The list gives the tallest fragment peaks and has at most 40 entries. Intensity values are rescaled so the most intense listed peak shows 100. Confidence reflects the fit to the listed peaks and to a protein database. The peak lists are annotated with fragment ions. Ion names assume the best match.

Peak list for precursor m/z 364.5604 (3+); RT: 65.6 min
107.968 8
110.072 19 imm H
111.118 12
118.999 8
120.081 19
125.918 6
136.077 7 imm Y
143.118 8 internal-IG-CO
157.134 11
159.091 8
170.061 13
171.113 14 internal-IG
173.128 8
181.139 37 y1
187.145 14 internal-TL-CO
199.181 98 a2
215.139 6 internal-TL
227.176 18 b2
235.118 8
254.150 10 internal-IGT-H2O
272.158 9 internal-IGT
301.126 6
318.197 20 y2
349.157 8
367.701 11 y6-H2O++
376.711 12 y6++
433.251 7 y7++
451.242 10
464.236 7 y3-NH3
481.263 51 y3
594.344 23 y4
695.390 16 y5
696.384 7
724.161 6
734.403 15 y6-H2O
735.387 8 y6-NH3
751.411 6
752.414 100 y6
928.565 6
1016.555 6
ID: LLIGTLYHR[Label:13C(6)] (secure)
Elemental formula: C45[13C]6H84N14O12 | Cleavages seen: 7 of 8 | Source protein: Serum paraoxonase/arylesterase 2 (PON2, Q15165) | Location: 340-348 | Protein's organism: Homo sapiens | Residues whose order the peaks leave open: none

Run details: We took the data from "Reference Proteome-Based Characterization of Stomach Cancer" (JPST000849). The sample was sourced from Homo sapiens. Recorded for this sample: strain: SNU-1; material: cells; health: stomach cancer; fraction: fraction 7. The peptides result from digestion with trypsin. Acquisition details: instrument Q Exactive, fragmentation HCD.